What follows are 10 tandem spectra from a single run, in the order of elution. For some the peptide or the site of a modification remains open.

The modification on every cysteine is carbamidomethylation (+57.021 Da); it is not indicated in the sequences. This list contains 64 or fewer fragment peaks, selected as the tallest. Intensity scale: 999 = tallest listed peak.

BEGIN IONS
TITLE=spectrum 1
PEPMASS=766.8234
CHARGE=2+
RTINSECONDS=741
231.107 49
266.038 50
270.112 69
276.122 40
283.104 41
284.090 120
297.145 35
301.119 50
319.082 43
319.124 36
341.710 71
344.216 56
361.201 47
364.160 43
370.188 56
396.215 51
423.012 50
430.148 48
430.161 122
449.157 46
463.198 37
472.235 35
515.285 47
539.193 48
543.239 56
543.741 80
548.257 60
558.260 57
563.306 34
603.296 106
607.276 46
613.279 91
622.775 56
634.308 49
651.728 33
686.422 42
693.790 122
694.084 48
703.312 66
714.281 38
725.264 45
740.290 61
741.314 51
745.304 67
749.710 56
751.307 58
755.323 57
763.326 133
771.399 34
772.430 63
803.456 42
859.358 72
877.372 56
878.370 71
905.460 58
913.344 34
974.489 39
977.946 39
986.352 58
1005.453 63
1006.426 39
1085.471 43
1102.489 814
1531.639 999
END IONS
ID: ENGQ[+0.9840]PQNCGGQWR picked at isotope +1 (0.90)
Mods: deamidation on Q4 | Formula: C61H90N22O23S | Backbone bonds with an ion: 7 of 12
Marked peaks: y2 = 361.201, y5 = 603.296, y6 = 763.326, y7 = 877.372, y9 = 1102.489, b3 = 301.119, b4 = 430.161, b9 = 986.352, y3-NH3 = 472.235, y9-NH3 = 1085.471, y9-NH3²⁺ = 543.239, b3-H2O = 283.104, b3-NH3 = 284.090, b7-H2O = 751.307, precursor = 1531.639, y9-NH3²⁺ iso1 = 543.741, y7 iso1 = 878.370

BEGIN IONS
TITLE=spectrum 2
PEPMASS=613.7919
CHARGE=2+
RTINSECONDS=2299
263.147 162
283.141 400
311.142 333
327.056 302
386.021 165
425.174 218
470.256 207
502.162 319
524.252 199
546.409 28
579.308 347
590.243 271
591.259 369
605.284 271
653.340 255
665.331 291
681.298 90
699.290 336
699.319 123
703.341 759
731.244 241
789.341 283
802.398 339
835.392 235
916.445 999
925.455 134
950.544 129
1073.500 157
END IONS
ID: YFNVLNDEGR (0.75)
Marked peaks: y5 = 590.243, y6 = 703.341, y7 = 802.398, y8 = 916.445, b2 = 311.142, b3 = 425.174, b4 = 524.252, a2 = 283.141, precursor-NH3²⁺ = 605.284

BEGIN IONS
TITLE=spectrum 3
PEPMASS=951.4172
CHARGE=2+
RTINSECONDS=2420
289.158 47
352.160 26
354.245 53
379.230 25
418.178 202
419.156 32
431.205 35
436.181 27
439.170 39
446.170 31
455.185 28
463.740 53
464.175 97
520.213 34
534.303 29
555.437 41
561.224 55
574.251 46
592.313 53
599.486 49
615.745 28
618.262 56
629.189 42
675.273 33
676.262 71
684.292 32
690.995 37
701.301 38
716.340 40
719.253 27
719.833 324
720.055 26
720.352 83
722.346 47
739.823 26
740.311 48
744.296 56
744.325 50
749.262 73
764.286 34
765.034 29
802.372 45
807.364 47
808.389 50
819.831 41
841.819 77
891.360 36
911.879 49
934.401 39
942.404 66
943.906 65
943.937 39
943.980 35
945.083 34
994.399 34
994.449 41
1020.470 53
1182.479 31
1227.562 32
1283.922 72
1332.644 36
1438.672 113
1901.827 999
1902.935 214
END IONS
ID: GGGEYPGGSFWSEGTQTGK (0.70)
Marked peaks: y7 = 720.352, y11 = 1227.562, y14 = 1438.672, y14²⁺ = 719.833, b5 = 464.175, b6 = 561.224, b7 = 618.262, b8 = 675.273, b12 = 1182.479, b5-H2O = 446.170, b9-H2O = 744.296, b10-H2O = 891.360, a5 = 436.181, precursor-H2O²⁺ = 942.404, precursor = 1901.827

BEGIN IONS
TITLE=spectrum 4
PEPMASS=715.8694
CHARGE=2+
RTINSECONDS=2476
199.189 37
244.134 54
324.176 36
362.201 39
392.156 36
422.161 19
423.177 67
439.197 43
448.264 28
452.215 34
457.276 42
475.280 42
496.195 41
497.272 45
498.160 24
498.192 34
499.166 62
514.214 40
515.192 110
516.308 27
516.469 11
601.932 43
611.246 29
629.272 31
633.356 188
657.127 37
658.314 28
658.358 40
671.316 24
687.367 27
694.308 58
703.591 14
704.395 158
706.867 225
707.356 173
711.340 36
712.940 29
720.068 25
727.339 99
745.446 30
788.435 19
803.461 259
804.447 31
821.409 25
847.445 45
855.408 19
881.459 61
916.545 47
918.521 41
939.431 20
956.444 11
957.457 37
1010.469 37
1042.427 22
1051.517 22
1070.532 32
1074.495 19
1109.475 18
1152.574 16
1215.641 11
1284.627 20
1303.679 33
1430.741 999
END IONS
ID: QSD[-18.0106]AMIVAGTLTNK (0.80)
Marked peaks: y3 = 362.201, y4 = 475.280, y6 = 633.356, y7 = 704.395, y8 = 803.461, y9 = 916.545, y12 = 1215.641, b5 = 515.192, b7 = 727.339, b9 = 855.408, b10 = 956.444, b13 = 1284.627, y2-NH3 = 244.134, y4-H2O = 457.276, y7-NH3 = 687.367, b5-NH3 = 498.160, b6-NH3 = 611.246, b10-NH3 = 939.431, b11-H2O = 1051.517, b12-H2O = 1152.574, precursor-H2O²⁺ = 706.867, precursor-NH3²⁺ = 707.356

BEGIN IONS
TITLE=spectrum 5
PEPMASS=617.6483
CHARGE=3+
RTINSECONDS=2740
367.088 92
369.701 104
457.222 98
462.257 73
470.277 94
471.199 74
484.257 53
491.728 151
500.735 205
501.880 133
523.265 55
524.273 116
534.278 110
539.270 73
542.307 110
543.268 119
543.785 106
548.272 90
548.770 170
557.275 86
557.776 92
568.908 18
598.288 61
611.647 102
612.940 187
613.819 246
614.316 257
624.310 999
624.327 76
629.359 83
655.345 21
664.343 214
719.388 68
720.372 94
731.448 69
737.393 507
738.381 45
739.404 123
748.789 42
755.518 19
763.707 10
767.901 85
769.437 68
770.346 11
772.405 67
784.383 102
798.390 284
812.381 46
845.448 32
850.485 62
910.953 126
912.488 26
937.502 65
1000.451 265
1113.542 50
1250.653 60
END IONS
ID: no peptide assigned

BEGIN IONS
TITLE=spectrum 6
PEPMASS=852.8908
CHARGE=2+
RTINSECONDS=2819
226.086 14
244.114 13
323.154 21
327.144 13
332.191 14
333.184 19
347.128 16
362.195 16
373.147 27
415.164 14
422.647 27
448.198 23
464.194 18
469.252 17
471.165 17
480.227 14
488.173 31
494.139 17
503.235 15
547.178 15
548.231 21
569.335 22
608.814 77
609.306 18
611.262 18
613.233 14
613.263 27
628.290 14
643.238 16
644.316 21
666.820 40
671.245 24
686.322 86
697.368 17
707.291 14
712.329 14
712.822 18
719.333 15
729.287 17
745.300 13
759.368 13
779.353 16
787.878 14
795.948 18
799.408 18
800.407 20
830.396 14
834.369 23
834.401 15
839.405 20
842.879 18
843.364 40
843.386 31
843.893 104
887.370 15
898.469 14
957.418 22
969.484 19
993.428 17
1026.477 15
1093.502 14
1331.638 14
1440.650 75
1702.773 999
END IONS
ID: EGWN[+0.9840]GFNVIHDTASR picked at isotope +1 (0.30)
Marked peaks: y3 = 333.184, y6 = 686.322, y7 = 799.408, y8 = 898.469, y11²⁺ = 608.814, y12 = 1331.638, y13²⁺ = 759.368, y14²⁺ = 787.878, b3 = 373.147, b4 = 488.173, y14-NH3²⁺ = 779.353, b8-H2O = 887.370, b13-H2O²⁺ = 712.822, precursor-H2O²⁺ = 843.386, precursor-NH3²⁺ = 843.893, y7 iso1 = 800.407

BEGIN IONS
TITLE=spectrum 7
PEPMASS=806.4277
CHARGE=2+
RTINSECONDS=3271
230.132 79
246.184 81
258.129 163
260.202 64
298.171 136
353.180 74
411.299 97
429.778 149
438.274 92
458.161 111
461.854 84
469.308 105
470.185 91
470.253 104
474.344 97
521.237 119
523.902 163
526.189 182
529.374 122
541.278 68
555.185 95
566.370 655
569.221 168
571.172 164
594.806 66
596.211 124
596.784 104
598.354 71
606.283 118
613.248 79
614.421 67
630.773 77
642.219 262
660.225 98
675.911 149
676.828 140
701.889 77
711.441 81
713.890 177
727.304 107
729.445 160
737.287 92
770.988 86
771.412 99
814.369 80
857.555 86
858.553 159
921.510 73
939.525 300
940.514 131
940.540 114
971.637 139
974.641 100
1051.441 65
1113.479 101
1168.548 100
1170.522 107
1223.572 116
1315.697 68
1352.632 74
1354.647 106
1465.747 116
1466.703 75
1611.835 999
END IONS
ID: AWN[-17.0265]GDDIKDAAVLIK (0.35)
Marked peaks: y2 = 260.202, y6 = 614.421, y7 = 729.445, y8 = 857.555, b6 = 642.219, b13 = 1352.632, b13²⁺ = 676.828, b14 = 1465.747, y7-H2O = 711.441, b7-H2O = 737.287, b10-H2O = 1051.441, a2 = 230.132, precursor = 1611.835

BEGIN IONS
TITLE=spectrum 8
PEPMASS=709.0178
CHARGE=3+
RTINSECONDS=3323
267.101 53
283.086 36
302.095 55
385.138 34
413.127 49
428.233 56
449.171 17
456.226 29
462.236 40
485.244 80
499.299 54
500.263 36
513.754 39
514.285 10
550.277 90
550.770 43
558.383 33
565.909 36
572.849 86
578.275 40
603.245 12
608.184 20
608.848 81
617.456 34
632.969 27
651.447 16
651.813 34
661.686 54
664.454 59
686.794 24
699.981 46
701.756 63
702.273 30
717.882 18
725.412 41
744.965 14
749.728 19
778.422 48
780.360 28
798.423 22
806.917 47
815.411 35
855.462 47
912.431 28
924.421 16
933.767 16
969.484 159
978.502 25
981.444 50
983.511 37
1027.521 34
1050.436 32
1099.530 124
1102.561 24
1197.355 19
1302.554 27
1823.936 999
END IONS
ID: DGEPPRQFVEN[+0.9840]GEFYVLK (0.60)
Marked peaks: y7 = 855.462, y7²⁺ = 428.233, y9 = 1099.530, y9²⁺ = 550.277, y13²⁺ = 815.411, y15 = 1823.936, b3 = 302.095, b7 = 780.360, b9²⁺ = 513.754, b10²⁺ = 578.275, b16-H2O²⁺ = 924.421, b17-NH3²⁺ = 981.444, PPRQFV internal = 725.412

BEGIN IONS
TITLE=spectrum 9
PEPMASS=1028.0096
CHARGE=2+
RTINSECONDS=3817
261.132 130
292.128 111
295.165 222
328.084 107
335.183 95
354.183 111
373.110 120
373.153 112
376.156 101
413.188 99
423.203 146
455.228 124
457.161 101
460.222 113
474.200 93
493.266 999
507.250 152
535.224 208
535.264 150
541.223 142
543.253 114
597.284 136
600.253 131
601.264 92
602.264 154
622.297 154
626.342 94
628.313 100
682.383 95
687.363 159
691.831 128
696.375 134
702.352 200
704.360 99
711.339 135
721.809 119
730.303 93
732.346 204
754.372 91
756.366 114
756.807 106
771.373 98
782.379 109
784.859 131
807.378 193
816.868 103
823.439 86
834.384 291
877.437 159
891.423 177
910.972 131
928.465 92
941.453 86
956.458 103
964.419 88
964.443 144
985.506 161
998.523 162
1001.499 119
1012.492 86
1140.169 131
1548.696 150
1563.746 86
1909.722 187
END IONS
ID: MAVTGPAQSSVLYQEPTIY (0.90)
Mods: none | Formula: C92H143N21O30S | Mass error: +0.8 ppm | Backbone bonds with an ion: 5 of 18 | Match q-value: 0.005
Marked peaks: y2 = 295.165, y4 = 493.266, b5 = 460.222, b7 = 628.313, b8 = 756.366

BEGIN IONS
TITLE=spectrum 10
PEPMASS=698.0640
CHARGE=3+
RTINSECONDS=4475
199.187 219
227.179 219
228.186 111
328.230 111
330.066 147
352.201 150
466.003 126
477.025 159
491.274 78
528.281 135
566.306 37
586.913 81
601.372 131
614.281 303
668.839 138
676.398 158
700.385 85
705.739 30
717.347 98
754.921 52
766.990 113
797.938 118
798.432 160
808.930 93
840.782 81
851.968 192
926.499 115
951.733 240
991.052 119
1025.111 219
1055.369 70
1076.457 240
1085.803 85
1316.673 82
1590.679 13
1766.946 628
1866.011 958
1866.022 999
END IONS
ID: unassigned

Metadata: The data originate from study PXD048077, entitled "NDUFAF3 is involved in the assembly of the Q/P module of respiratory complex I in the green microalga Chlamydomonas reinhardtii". Species sampled: Chlamydomonas reinhardtii. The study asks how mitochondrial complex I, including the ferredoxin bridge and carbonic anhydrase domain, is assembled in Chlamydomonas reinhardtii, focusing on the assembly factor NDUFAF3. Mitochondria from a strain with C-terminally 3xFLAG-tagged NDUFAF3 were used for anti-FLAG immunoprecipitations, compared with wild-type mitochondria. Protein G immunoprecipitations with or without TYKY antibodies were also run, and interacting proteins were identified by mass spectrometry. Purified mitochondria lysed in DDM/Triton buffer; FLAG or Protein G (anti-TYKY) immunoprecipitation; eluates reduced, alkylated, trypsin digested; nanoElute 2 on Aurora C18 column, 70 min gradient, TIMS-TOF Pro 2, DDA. Sample details: material: purified mitochondria; extract: immunoprecipitation eluate. Protease: trypsin. Instrument: Q Exactive.